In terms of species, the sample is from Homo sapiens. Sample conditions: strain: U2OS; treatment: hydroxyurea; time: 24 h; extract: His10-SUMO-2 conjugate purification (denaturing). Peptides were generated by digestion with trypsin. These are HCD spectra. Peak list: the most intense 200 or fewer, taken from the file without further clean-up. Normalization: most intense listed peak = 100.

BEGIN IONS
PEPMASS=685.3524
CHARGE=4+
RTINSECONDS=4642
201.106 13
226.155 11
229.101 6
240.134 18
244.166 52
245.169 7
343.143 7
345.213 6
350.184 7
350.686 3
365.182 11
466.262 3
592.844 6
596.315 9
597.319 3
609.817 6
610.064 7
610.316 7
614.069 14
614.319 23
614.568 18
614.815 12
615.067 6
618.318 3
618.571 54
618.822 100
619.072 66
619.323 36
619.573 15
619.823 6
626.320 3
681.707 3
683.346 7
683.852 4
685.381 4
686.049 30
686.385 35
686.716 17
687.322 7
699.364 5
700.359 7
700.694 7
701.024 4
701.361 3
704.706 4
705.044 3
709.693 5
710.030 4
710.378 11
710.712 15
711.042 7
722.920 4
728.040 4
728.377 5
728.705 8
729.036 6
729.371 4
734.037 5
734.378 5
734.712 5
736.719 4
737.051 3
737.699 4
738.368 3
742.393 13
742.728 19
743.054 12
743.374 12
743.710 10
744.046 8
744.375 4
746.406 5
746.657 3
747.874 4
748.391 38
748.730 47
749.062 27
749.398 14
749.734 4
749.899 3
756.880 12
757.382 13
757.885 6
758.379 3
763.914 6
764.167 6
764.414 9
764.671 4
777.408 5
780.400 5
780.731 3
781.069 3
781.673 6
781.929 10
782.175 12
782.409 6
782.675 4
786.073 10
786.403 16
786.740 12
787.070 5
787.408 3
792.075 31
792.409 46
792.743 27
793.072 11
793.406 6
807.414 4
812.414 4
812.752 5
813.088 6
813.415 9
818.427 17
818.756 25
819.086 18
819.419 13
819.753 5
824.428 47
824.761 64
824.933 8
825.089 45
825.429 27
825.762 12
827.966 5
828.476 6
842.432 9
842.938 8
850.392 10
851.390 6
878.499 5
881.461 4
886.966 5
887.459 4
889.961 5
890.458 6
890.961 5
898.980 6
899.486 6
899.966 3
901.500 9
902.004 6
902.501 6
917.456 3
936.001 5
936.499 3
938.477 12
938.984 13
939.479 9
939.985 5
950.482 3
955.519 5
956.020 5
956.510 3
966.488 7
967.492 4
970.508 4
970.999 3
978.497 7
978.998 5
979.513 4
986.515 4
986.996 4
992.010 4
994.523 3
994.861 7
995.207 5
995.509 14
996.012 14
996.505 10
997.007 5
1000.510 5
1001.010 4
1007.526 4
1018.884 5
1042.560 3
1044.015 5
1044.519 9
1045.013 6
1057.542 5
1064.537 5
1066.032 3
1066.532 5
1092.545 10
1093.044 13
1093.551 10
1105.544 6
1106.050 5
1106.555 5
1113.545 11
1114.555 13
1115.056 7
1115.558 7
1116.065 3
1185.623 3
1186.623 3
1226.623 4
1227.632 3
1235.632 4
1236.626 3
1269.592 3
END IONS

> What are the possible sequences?
1. (pyro)-QGVPMNSLRFLFEGQRIADNHTPK (confidence 99%)

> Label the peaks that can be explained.
226.155 is y2-H2O | 240.134 is a3 | 244.166 is y2 | 245.169 is y2 isotope | 343.143 is PMN internal | 345.213 is y3 | 365.182 is b4 | 596.315 is y5 | 597.319 is y5 isotope | 609.817 is y11-H2O 2+ | 610.316 is y11-NH3 2+ | 618.571 is y21 4+ | 618.822 is y11 2+ | 619.323 is y11 2+ isotope | 619.823 is y11 2+ 2nd isotope | 683.346 is y12 2+ | 683.852 is y12 2+ isotope | 699.364 is PMNSLR internal | 710.378 is y18 3+ | 710.712 is y18 3+ isotope | 711.042 is y18 3+ 2nd isotope | 743.374 is b13-NH3 2+ | 747.874 is y13-H2O 2+ | 748.391 is y19 3+ | 748.730 is y19 3+ isotope | 749.062 is y19 3+ 2nd isotope | 749.398 is y19 3+ 3rd isotope | 756.880 is y13 2+ | 757.382 is y13 2+ isotope | 757.885 is y13 2+ 2nd isotope | 780.400 is b14 2+ | 792.075 is y20 3+ | 792.409 is y20 3+ isotope | 792.743 is y20 3+ 2nd isotope | 793.072 is y20 3+ 3rd isotope | 824.428 is y21 3+ | 824.761 is y21 3+ isotope | 825.089 is y21 3+ 2nd isotope | 825.429 is y21 3+ 3rd isotope | 886.966 is y15 2+ | 956.510 is y16-NH3 2+ | 966.488 is b9 | 967.492 is b9 isotope | 970.508 is b17-NH3 2+ | 1113.545 is b10 | 1114.555 is b10 isotope | 1115.558 is b10 2nd isotope | 1226.623 is b11 | 1227.632 is b11 isotope